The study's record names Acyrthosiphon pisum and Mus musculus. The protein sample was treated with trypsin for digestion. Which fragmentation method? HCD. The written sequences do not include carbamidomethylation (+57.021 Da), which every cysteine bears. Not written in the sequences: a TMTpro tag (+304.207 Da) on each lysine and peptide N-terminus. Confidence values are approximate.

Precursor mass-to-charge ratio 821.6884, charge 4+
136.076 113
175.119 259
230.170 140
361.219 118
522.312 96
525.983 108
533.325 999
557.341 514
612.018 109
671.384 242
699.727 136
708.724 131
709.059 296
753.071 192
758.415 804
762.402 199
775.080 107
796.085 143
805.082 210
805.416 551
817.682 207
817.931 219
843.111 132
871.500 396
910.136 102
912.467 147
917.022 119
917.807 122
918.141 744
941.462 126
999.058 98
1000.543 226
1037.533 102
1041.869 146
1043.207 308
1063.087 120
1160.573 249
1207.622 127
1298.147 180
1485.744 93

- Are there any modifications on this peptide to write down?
  Nope.

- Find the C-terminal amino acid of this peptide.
  Arginine, written R.

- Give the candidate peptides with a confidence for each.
  #1 IDPIKREDAGEYQCEISNPVSVR (prob. 0.99)

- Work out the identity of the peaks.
  136.076 [Y immonium], 175.119 [y1+], 361.219 [y3+], 525.983 [b8+++], 533.325 [b2+], 557.341 [y5+], 671.384 [y6+], 708.724 [b13+++], 709.059 [b13+++ isotope], 758.415 [y7+], 805.082 [b15+++], 805.416 [b15+++ isotope], 871.500 [y8+], 917.022 [b11++], 917.807 [y21+++], 1000.543 [y9+], 1160.573 [y10+]

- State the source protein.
  Cell adhesion molecule CEACAM1 (Ceacam1, P31809, Mus musculus), residues 381 to 403.

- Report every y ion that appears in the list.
  y1, y3, y5, y6, y7, y8, y9, y10 and y21.